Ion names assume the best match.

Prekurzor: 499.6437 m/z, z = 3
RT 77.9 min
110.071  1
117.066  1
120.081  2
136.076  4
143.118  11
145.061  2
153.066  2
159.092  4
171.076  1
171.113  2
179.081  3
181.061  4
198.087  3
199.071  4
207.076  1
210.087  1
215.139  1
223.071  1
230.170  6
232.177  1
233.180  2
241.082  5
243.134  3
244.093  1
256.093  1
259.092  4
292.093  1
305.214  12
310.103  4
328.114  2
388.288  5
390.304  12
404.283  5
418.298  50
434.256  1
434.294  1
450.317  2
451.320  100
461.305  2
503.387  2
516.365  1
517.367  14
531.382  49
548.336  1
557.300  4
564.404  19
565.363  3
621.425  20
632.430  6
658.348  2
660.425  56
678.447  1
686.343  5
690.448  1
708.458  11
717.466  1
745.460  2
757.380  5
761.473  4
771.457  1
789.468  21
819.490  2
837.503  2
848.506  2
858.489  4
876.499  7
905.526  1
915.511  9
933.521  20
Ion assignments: 117.066 internal SG-CO; 143.118 internal GL-CO; 145.061 internal SG; 171.113 internal GL; 215.139 internal LE-CO; 241.082 internal EE-H2O; 243.134 internal LE; 259.092 internal EE; 305.214 tag ion; 390.304 a1; 418.298 b1; 434.294 y1-NH3; 451.320 y1; 503.387 a2; 531.382 b2; 564.404 y2; 621.425 y3; 632.430 a3; 660.425 b3; 690.448 y4-H2O; 708.458 y4; 761.473 a4; 771.457 b4-H2O; 789.468 b4; 819.490 y5-H2O; 837.503 y5; 848.506 a5; 858.489 b5-H2O; 876.499 b5; 905.526 a6; 915.511 b6-H2O; 933.521 b6
Candidate: [TMTpro]-ILEESGLK[TMTpro] (prob. 0.99)
Mods: a TMTpro tag on the N-terminus and a TMTpro tag on K8
Calculated monoisotopic mass: 1495.9107 Da
Error: -0.9 ppm
Share of listed intensity explained: 81%
Cleavages seen: 7 of 7
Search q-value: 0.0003

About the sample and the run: Material from Rattus norvegicus was analysed. Experimental condition: material: hippocampus; time: young adult (8 weeks old at start); tmt mix: ethanol gavage and water gavage rats; fraction: 5. The digestion used trypsin. The data come from Q Exactive HF.